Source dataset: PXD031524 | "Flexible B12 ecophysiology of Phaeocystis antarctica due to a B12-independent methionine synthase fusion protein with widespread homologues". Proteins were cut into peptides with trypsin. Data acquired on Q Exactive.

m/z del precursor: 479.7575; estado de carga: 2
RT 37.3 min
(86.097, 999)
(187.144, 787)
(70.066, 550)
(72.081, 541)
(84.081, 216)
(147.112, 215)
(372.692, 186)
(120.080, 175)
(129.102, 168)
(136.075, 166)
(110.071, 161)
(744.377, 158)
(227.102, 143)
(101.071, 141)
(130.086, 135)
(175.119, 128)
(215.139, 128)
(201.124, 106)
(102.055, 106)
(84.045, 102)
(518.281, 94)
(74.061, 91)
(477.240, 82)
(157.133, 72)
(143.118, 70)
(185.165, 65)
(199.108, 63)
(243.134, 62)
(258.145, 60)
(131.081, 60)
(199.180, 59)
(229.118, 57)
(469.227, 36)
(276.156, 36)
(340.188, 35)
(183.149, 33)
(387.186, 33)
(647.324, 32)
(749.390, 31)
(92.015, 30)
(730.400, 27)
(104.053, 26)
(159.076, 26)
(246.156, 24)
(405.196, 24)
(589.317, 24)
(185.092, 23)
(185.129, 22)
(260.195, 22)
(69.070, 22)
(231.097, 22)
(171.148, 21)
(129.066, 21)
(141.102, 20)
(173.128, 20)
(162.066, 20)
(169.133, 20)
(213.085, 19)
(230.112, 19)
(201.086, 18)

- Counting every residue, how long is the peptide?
  8 amino acid residues.

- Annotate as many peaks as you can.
  - 147.112: y(1)+ +K
- 276.156: y(2)+ +E
- 405.196: y(3)+ +E
- 518.281: y(4)+ +L
- 647.324: y(5)+ +E
- 744.377: y(6)+ +P
- 372.692: y(6)++
- 215.139: b(2)+ +TL
- 129.102: y(1)-H2O+
- 130.086: y(1)-NH3+
- 258.145: y(2)-H2O+
- 387.186: y(3)-H2O+
- 74.061: a(1)+
- 187.144: a(2)+
- 199.108: internal-PE-CO
- 227.102: internal-PE
- 243.134: internal-EL
- 340.188: internal-LPE
- 469.227: internal-PELE
- 70.066: P immonium
- 84.045: E-H2O immonium
- 84.081: K-NH3 immonium
- 86.097: L/I immonium
- 102.055: E immonium

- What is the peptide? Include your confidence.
  - TLPELEEK	very high

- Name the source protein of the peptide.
  Electron transfer flavoprotein alpha/beta-subunit N-terminal domain-containing protein (PANT1444_LOCUS16932, A0A7S0F3M5), residues 330 to 337.